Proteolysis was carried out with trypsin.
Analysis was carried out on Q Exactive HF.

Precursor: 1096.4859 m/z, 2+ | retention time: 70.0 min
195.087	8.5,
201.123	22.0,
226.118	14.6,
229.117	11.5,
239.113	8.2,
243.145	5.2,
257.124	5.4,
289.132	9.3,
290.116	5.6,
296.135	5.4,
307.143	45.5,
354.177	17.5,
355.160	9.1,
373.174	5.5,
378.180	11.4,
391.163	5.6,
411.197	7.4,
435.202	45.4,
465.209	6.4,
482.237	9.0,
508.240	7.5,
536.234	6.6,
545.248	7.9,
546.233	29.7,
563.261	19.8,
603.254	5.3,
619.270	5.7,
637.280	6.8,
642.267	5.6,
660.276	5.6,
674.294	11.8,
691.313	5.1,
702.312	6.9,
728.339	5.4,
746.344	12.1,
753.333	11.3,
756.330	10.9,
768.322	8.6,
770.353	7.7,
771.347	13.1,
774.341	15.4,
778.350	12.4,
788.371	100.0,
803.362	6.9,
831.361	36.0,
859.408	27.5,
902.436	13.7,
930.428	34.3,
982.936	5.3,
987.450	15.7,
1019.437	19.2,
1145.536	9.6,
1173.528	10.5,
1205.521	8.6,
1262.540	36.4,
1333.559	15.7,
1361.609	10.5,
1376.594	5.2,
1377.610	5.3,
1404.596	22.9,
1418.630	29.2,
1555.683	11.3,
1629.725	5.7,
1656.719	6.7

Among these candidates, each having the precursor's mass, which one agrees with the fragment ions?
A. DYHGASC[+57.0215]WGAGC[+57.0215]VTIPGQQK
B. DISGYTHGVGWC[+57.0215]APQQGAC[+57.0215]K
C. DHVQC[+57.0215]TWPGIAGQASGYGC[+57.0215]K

B = DISGYTHGVGWC[+57.0215]APQQGAC[+57.0215]K.

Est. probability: 0.99
Labelled peaks: y2 (307.143) | y3 (378.180) | y4 (435.202) | y5 (563.261) | y6 (691.313) | y7 (788.371) | y8 (859.408) | y9 (1019.437) | y10 (1205.521) | y11 (1262.540) | y12 (1361.609) | y13 (1418.630) | y14 (1555.683) | y14++ (778.350) | y15 (1656.719) | b2 (229.117) | b4 (373.174) | b5 (536.234) | b6 (637.280) | b7 (774.341) | b8 (831.361) | b9 (930.428) | b10 (987.450) | b11 (1173.528) | b12 (1333.559) | b13 (1404.596) | b15 (1629.725) | y2-H2O (289.132) | y2-NH3 (290.116) | y5-NH3 (546.233) | y6-NH3 (674.294) | y7-NH3 (771.347) | b4-H2O (355.160) | b6-H2O (619.270) | b7-H2O (756.330) | a2 (201.123) | a5 (508.240) | a7 (746.344) | a8 (803.362) | a9 (902.436) | a11 (1145.536) | a13 (1376.594) | int(HG) (195.087) | int(PQ) (226.118) | int(TH) (239.113) | int(QQ) (257.124) | int(THG) (296.135) | int(PQQ) (354.177) | int(PQQG) (411.197) | int(PQQGA) (482.237) | int(PQQGAC[+57.0215]) (642.267)